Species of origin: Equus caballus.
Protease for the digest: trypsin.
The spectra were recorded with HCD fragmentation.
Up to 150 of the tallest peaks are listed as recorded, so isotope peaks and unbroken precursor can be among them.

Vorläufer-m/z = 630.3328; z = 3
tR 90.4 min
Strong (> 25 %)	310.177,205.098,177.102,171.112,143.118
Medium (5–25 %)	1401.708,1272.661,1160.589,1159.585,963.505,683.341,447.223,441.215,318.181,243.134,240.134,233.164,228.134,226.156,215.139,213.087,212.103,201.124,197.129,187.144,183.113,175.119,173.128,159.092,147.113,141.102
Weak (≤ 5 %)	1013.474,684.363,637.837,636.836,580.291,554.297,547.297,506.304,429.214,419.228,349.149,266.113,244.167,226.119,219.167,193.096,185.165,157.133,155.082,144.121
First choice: AVGFLEIGYQKELMYK (very strong, 99%)
Mods: none | Theoretical neutral mass: 1887.9805 Da | Bond coverage: 10 of 15 | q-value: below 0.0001 | Protein: Alpha-2-macroglobulin like 1 (A2ML1, F6YA47) | Position in protein: 1005-1020 | Order taken from the database: A1-V2, F4-L5, G8-K11
Peaks accounted for: y1 (147.113), y2 (310.177), y3 (441.215), y4 (554.297), y5 (683.341), y9 (1159.585), y9 2+ (580.291), y10 (1272.661), y10 2+ (636.836), y11 (1401.708), b2 (171.112), b3 (228.134), a2 (143.118), internal GF-CO (177.102), internal GF (205.098), internal LE-CO (215.139), internal LE (243.134), internal GFL (318.181), internal GYQ (349.149), internal GFLE (447.223), a2 M+1 (144.121), y9 M+1 (1160.589)